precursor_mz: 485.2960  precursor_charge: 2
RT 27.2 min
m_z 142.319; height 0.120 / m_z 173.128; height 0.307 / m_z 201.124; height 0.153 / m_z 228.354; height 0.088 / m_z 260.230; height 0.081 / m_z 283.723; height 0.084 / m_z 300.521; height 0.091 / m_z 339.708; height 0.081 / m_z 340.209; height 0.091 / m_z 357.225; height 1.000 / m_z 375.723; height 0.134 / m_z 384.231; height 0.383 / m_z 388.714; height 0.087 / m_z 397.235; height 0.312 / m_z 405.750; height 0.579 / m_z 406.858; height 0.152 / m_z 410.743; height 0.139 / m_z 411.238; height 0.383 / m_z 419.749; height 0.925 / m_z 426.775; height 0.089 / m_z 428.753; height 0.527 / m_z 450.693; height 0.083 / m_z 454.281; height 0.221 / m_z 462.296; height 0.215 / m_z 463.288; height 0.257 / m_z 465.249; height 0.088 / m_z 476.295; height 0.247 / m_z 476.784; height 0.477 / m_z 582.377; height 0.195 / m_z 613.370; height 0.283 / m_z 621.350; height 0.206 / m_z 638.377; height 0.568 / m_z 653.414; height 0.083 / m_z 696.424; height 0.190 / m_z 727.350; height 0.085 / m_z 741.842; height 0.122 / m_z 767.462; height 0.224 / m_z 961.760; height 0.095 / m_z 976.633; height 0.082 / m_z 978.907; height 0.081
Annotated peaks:
- 613.37: y6
- 201.12: b2
- 357.23: b3
- 454.28: b4
- 582.38: b5
- 696.42: b6
- 767.46: b7
- 384.23: b7++
- 419.75: b8++
- 339.71: b6-H2O++
- 375.72: b7-NH3++
- 410.74: b8-H2O++
- 411.24: b8-NH3++
- 173.13: a2
- 476.30: parent-H2O++
- 476.78: parent-NH3++
Putative IDs:
1. TVRPKNAAL | 99%
Modified residues: none | Elemental formula: C42H76N14O12 | Calculated monoisotopic mass: 968.5767 Da | Explained intensity: 56% | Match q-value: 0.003 | Residues the ladder does not order: T1-V2

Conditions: Sample: Homo sapiens. Sample details: material: peripheral blood mononuclear cells; clinical group: acute myeloid leukemia; extract: HLA-bound peptides (immunoprecipitation). Digestion protocol: none (no protease). Fragmentation was carried out by CID.